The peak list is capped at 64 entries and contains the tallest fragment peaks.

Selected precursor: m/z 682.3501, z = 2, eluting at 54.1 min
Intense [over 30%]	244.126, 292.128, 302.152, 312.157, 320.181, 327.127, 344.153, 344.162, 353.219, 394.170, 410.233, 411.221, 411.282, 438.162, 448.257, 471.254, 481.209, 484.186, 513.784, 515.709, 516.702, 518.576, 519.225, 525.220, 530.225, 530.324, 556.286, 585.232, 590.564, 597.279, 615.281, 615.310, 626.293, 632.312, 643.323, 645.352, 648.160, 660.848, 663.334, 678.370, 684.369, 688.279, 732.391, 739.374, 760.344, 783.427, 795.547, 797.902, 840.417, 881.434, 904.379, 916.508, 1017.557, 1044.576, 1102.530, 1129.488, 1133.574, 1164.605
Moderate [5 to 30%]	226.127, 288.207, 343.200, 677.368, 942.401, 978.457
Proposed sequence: [Carbamidomethyl]-DFQAISDVIGNK
Estimated confidence: favoured, 65%
Precursor neutral mass: 1362.686 Da
Identified fragments:
| m/z | ion |
|---|---|
| 292.128 | a2 |
| 732.391 | y7 |
| 916.508 | y9 |
| 530.324 | y5 |
| 513.784 | y10-H2O++ |
| 519.225 | b4 |
| 615.281 | b5-NH3 |
| 1044.576 | y10 |
| 244.126 | y2-NH3 |
| 645.352 | y6 |
| 632.312 | b5 |

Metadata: The sample was prepared from Homo sapiens. Conditions of this sample: strain: FreeStyle 293-F; material: cells; treatment: vehicle (DMSO); time: 10 min. Cleaved with trypsin.